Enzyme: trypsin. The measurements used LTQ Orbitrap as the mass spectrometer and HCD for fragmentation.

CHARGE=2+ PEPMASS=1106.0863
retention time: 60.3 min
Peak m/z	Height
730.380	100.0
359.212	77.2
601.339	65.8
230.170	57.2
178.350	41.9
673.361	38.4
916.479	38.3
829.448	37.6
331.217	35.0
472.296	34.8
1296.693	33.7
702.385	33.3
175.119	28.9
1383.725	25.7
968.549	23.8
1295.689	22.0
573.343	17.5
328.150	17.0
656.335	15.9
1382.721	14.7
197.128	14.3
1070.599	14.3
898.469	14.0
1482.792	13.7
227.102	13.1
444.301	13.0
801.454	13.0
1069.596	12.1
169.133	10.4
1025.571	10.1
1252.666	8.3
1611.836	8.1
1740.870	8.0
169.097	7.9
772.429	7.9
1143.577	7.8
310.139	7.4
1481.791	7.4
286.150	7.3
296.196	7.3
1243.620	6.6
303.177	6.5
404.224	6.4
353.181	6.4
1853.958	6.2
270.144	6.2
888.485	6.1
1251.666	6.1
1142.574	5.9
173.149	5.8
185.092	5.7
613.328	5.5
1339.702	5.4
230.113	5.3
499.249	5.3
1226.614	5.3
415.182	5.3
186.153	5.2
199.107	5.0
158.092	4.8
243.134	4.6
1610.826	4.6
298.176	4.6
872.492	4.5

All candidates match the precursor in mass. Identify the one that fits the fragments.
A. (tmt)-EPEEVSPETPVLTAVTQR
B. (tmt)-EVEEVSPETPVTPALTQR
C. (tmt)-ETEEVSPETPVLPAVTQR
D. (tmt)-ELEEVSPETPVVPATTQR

(tmt)-ELEEVSPETPVVPATTQR, labeled D. Matched b and y ions stand at 4 for A, 4 for B, 4 for C and 19 for D.

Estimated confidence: secure, 99%
Peak identities:
158.092 y1-17
169.097 internal PA
169.133 internal PV-28
175.119 y1
185.092 internal SP
197.128 internal PV
199.107 internal TP
227.102 internal PE
230.113 internal TQ
230.170 whole tag
243.134 internal LE
270.144 internal PAT
286.150 y2-17
296.196 internal PVV
298.176 internal TPV
303.177 y2
310.139 internal PET-18
328.150 internal PET
331.217 a1
359.212 b1
404.224 y3
415.182 internal SPET
444.301 a2
472.296 b2
499.249 internal PATTQ
573.343 a3
601.339 b3
656.335 y6-17
673.361 y6
702.385 a4
730.380 b4
772.429 y7
801.454 a5
829.448 b5
888.485 a6
898.469 b6-18
916.479 b6
968.549 y9
1069.596 y10
1070.599 y10 13C
1142.574 b8
1143.577 b8 13C
1243.620 b9
1295.689 y12
1296.693 y12 13C
1382.721 y13
1481.791 y14
1610.826 y15
1611.836 y15 13C